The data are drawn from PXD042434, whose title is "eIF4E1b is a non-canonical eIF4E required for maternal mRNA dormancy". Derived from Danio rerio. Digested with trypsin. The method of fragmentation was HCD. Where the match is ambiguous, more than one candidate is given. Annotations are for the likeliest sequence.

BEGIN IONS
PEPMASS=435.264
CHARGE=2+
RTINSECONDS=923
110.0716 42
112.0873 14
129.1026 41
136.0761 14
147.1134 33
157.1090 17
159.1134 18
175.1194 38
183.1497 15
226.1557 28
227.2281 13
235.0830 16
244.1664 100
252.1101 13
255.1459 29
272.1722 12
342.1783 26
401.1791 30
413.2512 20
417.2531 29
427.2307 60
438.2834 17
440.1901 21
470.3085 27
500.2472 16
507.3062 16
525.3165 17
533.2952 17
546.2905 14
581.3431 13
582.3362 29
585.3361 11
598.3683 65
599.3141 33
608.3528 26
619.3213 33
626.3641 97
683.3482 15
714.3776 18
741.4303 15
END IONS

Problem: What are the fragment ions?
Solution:
147.11: y1
244.17: y2
438.28: b4
525.32: b5
626.36: b6
129.10: y1-H2O
226.16: y2-H2O
507.31: b5-H2O
608.35: b6-H2O
598.37: a6
112.09: Imm-R-NH3

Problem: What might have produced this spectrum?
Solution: RPALSTPK - 0.99

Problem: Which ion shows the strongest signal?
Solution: Ion y2 is the peak at m/z 244.1664: the last 2 residues (PK), charge 1+.

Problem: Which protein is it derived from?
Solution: Nucleophosmin (npm1a, E7FCU0), residues 138 to 145.